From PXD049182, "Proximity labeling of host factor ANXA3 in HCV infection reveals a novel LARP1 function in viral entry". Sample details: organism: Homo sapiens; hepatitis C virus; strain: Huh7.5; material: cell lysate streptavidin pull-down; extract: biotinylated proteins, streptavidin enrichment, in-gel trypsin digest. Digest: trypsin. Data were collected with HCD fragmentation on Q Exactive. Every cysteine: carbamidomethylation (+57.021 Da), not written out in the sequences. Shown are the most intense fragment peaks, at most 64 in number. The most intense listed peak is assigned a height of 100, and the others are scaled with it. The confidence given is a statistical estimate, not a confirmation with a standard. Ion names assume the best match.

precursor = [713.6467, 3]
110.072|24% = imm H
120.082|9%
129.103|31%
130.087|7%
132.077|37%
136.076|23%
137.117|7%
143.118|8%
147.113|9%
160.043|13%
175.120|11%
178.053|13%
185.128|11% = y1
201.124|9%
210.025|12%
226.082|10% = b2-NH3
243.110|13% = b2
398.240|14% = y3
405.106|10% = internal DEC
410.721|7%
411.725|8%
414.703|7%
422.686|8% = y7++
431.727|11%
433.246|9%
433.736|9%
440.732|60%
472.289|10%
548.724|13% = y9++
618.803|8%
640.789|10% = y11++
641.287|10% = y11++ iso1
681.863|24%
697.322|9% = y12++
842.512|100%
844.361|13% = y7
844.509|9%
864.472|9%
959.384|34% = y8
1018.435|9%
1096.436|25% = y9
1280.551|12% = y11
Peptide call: NQDECVIALHDCNGDVNR(+10.01) 0.90
Modifications: a heavy SILAC label on R18 | Calculated mass: 2137.9145 Da | Precursor error: +1.8 ppm | Order not shown by the fragments: N1-Q2, D3-V6, A8-L9, C12-D15, V16-N17